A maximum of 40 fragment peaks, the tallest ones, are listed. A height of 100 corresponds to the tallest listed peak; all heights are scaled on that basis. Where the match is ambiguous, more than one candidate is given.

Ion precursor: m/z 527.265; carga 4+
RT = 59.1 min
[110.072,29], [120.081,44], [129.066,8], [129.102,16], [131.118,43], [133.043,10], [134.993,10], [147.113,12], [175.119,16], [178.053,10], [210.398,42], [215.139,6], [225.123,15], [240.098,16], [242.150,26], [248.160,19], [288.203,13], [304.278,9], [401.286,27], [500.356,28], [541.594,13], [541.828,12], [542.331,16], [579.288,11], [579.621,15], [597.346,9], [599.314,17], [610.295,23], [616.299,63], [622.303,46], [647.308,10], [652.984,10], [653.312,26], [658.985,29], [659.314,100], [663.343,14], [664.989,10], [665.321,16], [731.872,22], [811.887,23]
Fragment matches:
mz,ion
110.072,imm H
129.102,y1-H2O
133.043,imm C(cam)
147.113,y1
225.123,b2-NH3
242.150,b2
248.160,y2
541.594,y12+++
579.288,y13+++
579.621,y13+++ 13C
599.314,y9++
622.303,y14+++
663.343,y10++
664.989,y15+++
665.321,y15+++ 13C
731.872,y11++
811.887,y12++
Best match: LQELC[Carbamidomethyl]HQWLRPEMHTK
Estimated probability: 99%
Protein's organism: Homo sapiens | Neutral mass: 2105.031 Da | Residues whose order the peaks leave open: W8-H14

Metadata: Source species: Homo sapiens. Conditions of this sample: strain: U2OS; material: cells; method: Q Exactive HF. Proteolysis: trypsin. Fragmentation | HCD.